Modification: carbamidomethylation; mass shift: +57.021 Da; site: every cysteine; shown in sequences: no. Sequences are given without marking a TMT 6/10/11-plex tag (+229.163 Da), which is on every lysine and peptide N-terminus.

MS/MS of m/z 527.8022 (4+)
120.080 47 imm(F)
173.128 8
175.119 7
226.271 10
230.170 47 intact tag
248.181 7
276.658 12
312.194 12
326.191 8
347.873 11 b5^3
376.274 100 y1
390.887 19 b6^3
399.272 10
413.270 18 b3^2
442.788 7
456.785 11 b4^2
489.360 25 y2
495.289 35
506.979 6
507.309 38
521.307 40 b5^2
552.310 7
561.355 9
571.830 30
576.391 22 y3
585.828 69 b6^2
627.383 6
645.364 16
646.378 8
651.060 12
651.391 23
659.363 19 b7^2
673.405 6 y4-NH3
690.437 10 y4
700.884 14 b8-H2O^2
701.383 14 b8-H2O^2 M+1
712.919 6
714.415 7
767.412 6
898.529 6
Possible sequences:
1) KTHSEEFTNSLK (very strong)
Mods: only the fixed ones | Chemical formula: C85[13C]12H157N20[15N]3O28 | Precursor error: -4.0 ppm | Cleavages seen: 9 of 11 | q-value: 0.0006 | Protein match: SH2 domain-containing protein 4A (SH2D4A, Q9H788) | Protein positions: 115-126 | Organism: Homo sapiens | Precursor neutral mass: 2107.180 Da | Stretches of unproven order: K1-H3

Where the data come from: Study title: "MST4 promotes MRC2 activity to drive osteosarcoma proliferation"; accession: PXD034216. The biological material was derived from Homo sapiens. Proteins were proteolysed with trypsin. For these measurements the instrument was Orbitrap Fusion and fragmentation was done by HCD.